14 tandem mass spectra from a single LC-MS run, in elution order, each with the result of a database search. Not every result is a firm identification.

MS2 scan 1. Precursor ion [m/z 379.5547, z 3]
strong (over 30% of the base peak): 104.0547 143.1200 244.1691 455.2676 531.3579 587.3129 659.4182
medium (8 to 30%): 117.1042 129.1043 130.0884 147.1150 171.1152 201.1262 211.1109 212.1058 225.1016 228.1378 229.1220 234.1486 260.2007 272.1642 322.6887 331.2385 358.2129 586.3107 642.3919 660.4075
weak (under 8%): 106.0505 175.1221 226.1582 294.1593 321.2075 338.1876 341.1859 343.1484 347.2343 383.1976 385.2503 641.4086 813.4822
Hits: unassigned

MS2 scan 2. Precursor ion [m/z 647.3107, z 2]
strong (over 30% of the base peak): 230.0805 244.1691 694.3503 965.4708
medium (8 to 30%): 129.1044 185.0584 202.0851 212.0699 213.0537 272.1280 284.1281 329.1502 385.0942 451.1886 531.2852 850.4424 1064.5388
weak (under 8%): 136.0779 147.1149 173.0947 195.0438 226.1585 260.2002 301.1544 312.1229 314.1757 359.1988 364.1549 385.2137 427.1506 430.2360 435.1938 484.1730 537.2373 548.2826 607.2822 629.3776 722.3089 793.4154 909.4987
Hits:
1) NN[Deamidated]VDGVYTADPK (prob. 65%)
2) N[Deamidated]NVDGVYTADPK (prob. 30%)
What each peak is (first sequence):
* 230.0805 = b2+
* 244.1691 = y2+
* 965.4708 = y9+
* 694.3503 = y6+
* 850.4424 = y8+
* 284.1281 = ADP internal
* 202.0851 = a2+
* 213.0537 = b2-NH3+
* 531.2852 = y5+
* 451.1886 = YTAD internal
* 212.0699 = b2-H2O+
* 329.1502 = b3+
* 272.1280 = VDG internal
* 129.1044 = y1-H2O+
* 1064.5388 = y10+
* 226.1585 = y2-H2O+
* 147.1149 = y1+
* 136.0779 = Imm-Y
* 484.1730 = b5-NH3+
* 359.1988 = y3+
* 435.1938 = DGVY internal
* 301.1544 = a3+
* 312.1229 = b3-NH3+
* 793.4154 = y7+
* 173.0947 = TA internal
* 430.2360 = y4+
* 427.1506 = b4-NH3+

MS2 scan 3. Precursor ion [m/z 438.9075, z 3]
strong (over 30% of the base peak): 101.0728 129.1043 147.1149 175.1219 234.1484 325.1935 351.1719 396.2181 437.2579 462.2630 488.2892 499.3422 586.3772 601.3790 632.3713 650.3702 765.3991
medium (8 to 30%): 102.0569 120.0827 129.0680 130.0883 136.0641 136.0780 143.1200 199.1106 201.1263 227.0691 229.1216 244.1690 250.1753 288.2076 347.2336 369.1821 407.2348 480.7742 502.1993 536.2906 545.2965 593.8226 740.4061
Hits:
1) GAPEGW[Dioxidation]VSPVKR (prob. 85%)
Calculated mass: 1313.6728 Da
Precursor error: +21.2 ppm
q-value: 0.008
What each peak is:
* 396.2181 = y10+++
* 499.3422 = y4+
* 175.1219 = y1+
* 101.0728 = a2+
* 586.3772 = y5+
* 480.7742 = y8++
* 545.2965 = y9++
* 102.0569 = Imm-E
* 129.0680 = b2+
* 502.1993 = PEGW[Dioxidation] internal
* 593.8226 = y10++
* 250.1753 = y4++
* 536.2906 = y9-H2O++

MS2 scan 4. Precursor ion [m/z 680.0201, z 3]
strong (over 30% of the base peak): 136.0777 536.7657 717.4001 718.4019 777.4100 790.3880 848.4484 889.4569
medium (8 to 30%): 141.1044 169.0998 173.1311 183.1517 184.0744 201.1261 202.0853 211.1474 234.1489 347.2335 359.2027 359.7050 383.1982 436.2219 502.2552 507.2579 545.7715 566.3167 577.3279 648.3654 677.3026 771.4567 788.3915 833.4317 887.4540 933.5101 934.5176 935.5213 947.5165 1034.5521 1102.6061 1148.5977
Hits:
1) M[Oxidation]ANKTDLVNSVAEATELSK isolated at M+1 (prob. 99%)
Calculated mass: 2036.0096 Da
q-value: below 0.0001
What each peak is:
* 848.4484 = y8+
* 790.3880 = b7+
* 536.7657 = b10-H2O++
* 777.4100 = y7+
* 889.4569 = b8+
* 648.3654 = y6+
* 173.1311 = LS-CO internal
* 545.7715 = b10++
* 201.1261 = LS internal
* 677.3026 = b6+
* 184.0744 = NS-H2O internal
* 1148.5977 = y11+
* 577.3279 = y5+
* 947.5165 = y9+
* 1034.5521 = y10+
* 502.2552 = b9++
* 202.0853 = NS internal
* 347.2335 = y3+
* 234.1489 = y2+

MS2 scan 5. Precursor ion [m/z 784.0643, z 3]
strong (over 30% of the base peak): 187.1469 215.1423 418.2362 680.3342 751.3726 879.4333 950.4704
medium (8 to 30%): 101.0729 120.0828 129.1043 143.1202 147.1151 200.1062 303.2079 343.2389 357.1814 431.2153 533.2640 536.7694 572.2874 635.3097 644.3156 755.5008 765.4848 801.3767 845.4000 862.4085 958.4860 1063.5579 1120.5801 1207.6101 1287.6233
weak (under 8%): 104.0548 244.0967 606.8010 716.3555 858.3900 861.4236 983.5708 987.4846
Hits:
1) TIEDKEEINASGLAQAFDN[Deamidated]GVK (prob. 99%)
Calculated mass: 2349.1336 Da
Precursor error: +15.9 ppm
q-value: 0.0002
What each peak is:
* 187.1469 = a2+
* 950.4704 = y9+
* 751.3726 = y7+
* 215.1423 = b2+
* 680.3342 = y6+
* 418.2362 = y4+
* 879.4333 = y8+
* 862.4085 = y8-NH3+
* 303.2079 = y3+
* 533.2640 = y5+
* 147.1151 = y1+
* 1120.5801 = y11+
* 1287.6233 = b12+
* 958.4860 = b8+
* 635.3097 = b12-H2O++
* 845.4000 = b7+
* 1207.6101 = y12+
* 200.1062 = AQ internal
* 536.7694 = b9++
* 572.2874 = b10++
* 129.1043 = y1-H2O+
* 644.3156 = b12++
* 431.2153 = y8-H2O++
* 357.1814 = EIN internal
* 101.0729 = Imm-Q
* 1063.5579 = y10+
* 120.0828 = Imm-F
* 861.4236 = y8-H2O+
* 606.8010 = b11-H2O++
* 716.3555 = b6+

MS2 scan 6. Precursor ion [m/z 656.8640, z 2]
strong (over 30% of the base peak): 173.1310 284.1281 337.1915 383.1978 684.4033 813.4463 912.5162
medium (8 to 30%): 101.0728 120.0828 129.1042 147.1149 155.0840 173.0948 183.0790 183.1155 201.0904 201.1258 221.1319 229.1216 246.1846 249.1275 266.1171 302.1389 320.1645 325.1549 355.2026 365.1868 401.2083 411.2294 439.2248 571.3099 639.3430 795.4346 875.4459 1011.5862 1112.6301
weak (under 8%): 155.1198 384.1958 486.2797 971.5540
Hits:
1) EATVVELN[Ammonia-loss]DLVK (prob. 70%)
What each peak is:
* 912.5162 = y8+
* 813.4463 = y7+
* 284.1281 = b3-H2O+
* 173.1310 = TV-CO internal
* 383.1978 = b4-H2O+
* 684.4033 = y6+
* 201.0904 = b2+
* 302.1389 = b3+
* 201.1258 = TV internal
* 173.0948 = a2+
* 1011.5862 = y9+
* 183.0790 = b2-H2O+
* 147.1149 = y1+
* 1112.6301 = y10+
* 229.1216 = VE internal
* 795.4346 = y7-H2O+
* 129.1042 = y1-H2O+
* 183.1155 = TV-H2O internal
* 401.2083 = b4+
* 439.2248 = VELN[Ammonia-loss] internal
* 246.1846 = y2+

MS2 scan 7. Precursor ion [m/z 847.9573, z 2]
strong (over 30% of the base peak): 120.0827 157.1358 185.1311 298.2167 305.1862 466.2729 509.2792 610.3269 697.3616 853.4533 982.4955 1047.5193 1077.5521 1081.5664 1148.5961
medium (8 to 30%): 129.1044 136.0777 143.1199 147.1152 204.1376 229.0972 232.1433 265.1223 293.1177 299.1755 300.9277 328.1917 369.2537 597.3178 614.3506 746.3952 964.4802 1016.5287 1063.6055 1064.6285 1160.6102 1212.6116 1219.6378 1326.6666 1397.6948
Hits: unidentified

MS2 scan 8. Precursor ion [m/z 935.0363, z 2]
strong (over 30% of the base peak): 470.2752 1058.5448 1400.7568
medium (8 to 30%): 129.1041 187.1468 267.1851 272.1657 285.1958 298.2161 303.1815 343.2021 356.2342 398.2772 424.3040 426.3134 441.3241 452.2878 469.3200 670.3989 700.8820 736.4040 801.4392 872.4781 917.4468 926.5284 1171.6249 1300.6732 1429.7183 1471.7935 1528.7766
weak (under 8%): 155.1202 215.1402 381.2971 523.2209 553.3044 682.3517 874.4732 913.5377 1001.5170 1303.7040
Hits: no peptide assigned

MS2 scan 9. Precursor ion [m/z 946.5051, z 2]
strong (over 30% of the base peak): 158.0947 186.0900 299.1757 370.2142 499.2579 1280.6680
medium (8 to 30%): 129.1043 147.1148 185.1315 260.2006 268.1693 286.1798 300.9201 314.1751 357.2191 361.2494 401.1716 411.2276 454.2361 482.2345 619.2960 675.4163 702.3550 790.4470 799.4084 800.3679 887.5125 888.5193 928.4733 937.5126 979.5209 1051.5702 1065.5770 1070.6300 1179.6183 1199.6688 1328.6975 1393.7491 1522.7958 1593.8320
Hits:
1) [Carbamidomethyl]-GALAELTNQFDSNLTIK (prob. 70%)
What each peak is:
* 186.0900 = b2+
* 299.1757 = b3+
* 1280.6680 = y11+
* 499.2579 = b5+
* 370.2142 = b4+
* 158.0947 = a2+
* 937.5126 = y8+
* 1179.6183 = y10+
* 314.1751 = LAE internal
* 1393.7491 = y12+
* 675.4163 = y6+
* 147.1148 = y1+
* 361.2494 = y3+
* 1522.7958 = y13+
* 790.4470 = y7+
* 1593.8320 = y14+
* 185.1315 = AL internal
* 1065.5770 = y9+
* 260.2006 = y2+
* 129.1043 = y1-H2O+

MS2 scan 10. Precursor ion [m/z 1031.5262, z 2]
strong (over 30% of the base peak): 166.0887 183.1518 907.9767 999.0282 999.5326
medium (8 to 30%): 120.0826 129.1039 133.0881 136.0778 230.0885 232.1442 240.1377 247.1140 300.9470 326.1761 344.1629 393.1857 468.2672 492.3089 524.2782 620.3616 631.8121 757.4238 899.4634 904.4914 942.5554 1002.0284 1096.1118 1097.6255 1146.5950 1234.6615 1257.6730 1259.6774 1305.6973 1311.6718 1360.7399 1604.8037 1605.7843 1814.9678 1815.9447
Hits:
1) VM[Oxidation]PIDETLNQFHQFLGR isolated at M+1 (prob. 99%)
Calculated mass: 2060.0149 Da
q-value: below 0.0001
What each peak is:
* 907.9767 = y15++
* 999.5326 = precursor-CH4SO++ isotope
* 999.0282 = precursor-CH4SO++
* 247.1140 = b2+
* 1146.5950 = y9+
* 232.1442 = y2+
* 757.4238 = y6+
* 899.4634 = y15-NH3++
* 620.3616 = y5+
* 1814.9678 = y15+
* 120.0826 = Imm-F
* 326.1761 = PID internal
* 904.4914 = y7+
* 1604.8037 = y13+
* 1259.6774 = y10+
* 1360.7399 = y11+
* 344.1629 = b3+

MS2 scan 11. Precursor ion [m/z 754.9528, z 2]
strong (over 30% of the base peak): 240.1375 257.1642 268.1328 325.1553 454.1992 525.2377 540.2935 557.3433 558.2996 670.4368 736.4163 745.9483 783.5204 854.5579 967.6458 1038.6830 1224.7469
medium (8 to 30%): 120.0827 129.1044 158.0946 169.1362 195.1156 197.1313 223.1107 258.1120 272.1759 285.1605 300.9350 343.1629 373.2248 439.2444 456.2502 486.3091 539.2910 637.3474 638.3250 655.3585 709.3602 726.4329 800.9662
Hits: unidentified

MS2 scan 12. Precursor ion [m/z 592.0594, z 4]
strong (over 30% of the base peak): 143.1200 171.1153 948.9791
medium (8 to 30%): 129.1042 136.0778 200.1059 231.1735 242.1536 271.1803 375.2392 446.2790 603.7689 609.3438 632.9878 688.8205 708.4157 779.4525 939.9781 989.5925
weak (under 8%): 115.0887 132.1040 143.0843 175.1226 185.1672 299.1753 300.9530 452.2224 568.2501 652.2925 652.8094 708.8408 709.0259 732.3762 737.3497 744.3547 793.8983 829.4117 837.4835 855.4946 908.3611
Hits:
1) AVAAGVPGVVVDGMDPLAVYAVTR and a calcium ion in place of two protons (+37.947 Da), position not fixed by the fragments (prob. 40%)
What each peak is:
* 143.1200 = a2+
* 171.1153 = b2+
* 948.9791 = y18++
* 609.3438 = y5+
* 989.5925 = y9+
* 200.1059 = AAG internal
* 779.4525 = y7+
* 446.2790 = y4+
* 708.4157 = y6+
* 136.0778 = Imm-Y
* 242.1536 = b3+
* 939.9781 = y18-H2O++
* 375.2392 = y3+
* 143.0843 = AA internal
* 299.1753 = VAAG internal
* 115.0887 = AA-CO internal
* 175.1226 = y1+

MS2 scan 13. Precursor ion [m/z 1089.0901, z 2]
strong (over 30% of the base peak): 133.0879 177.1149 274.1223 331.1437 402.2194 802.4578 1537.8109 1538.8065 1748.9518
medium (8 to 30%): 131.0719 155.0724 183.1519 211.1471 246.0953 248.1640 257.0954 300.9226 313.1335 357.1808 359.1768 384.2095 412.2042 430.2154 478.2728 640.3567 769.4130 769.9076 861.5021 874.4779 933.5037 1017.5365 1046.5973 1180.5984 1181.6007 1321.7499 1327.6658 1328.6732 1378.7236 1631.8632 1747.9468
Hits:
1) AW[Oxidation]GVPLPIFYGENGDAIITK (prob. 40%)
What each peak is:
* 331.1437 = b3+
* 402.2194 = a4+
* 274.1223 = b2+
* 1538.8065 = y14+ isotope
* 1748.9518 = y16+ isotope
* 1537.8109 = y14+
* 1747.9468 = y16+
* 769.9076 = y14++ isotope
* 769.4130 = y14++
* 430.2154 = b4+
* 1017.5365 = y10+
* 1328.6732 = b12-H2O+
* 1327.6658 = y12+
* 313.1335 = b3-H2O+
* 248.1640 = y2+
* 874.4779 = y16++
* 359.1768 = W[Oxidation]GV internal
* 1181.6007 = y11+ isotope
* 357.1808 = GDAI internal
* 640.3567 = b6+
* 412.2042 = b4-H2O+
* 1180.5984 = y11+

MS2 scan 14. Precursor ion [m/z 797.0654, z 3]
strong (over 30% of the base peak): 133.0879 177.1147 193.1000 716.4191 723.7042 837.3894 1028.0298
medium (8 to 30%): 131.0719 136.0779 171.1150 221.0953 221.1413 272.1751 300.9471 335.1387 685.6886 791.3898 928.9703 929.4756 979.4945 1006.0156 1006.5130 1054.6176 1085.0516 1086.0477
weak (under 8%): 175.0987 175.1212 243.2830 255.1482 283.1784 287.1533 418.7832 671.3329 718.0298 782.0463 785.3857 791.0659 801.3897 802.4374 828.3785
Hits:
1) GYNPTGQIVGYLLSGDPAYIPR, carrying a calcium ion in place of two protons (+37.947 Da) at an undetermined site (prob. 40%)
What each peak is:
* 716.4191 = y6+
* 193.1000 = a2+
* 1028.0298 = y19++
* 723.7042 = y20+++
* 685.6886 = y19+++
* 221.0953 = b2+
* 791.3898 = precursor-NH3+++
* 136.0779 = Imm-Y
* 335.1387 = b3+
* 929.4756 = y17++ isotope
* 979.4945 = y18++
* 272.1751 = y2+
* 928.9703 = y17++
* 1085.0516 = y20++
* 175.1212 = y1+
* 255.1482 = y2-NH3+
* 791.0659 = precursor-H2O+++

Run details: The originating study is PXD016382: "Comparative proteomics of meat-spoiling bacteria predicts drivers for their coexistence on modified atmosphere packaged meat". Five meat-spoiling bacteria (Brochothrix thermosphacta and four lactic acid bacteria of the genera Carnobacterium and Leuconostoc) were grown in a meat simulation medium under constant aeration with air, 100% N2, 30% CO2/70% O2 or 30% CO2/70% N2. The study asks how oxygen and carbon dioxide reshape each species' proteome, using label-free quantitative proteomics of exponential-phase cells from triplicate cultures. Experimental condition: material: bacterial cells; medium: meat simulation medium; time: exponential growth phase. Proteins were subjected to digestion with trypsin. Setup: Q Exactive HF-X, HCD.